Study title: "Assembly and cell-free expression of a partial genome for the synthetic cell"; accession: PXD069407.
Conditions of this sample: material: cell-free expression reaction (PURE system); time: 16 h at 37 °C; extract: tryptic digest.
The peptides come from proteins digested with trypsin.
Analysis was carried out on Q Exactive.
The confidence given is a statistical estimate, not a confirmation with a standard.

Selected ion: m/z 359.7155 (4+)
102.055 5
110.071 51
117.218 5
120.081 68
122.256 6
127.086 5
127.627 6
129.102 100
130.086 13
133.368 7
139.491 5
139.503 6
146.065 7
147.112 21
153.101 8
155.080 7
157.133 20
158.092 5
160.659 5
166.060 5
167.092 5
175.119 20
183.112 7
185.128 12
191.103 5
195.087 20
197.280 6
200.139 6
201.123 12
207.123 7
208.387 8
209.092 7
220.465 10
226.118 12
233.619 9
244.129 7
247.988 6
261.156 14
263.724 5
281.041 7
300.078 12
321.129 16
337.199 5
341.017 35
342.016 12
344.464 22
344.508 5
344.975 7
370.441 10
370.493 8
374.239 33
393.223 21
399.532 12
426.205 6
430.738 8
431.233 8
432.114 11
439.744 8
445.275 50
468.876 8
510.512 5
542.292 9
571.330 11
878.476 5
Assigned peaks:
129.102	y1-H2O
110.071	H immonium
445.275	y4
374.239	y3
147.112	y1
261.156	y2
130.086	y1-NH3
439.744	b9++
430.738	b9-H2O++
431.233	b9-NH3++
183.112	b2-NH3
244.129	y2-NH3
200.139	b2
337.199	b3
878.476	b9
Candidate sequences: {"KAHKPGSATIALNK": "very high, 99%"}
Precursor error: +1.5 ppm; Explained intensity: 39%; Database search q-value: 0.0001; Residues the ladder does not order: K1-A2, K4-T9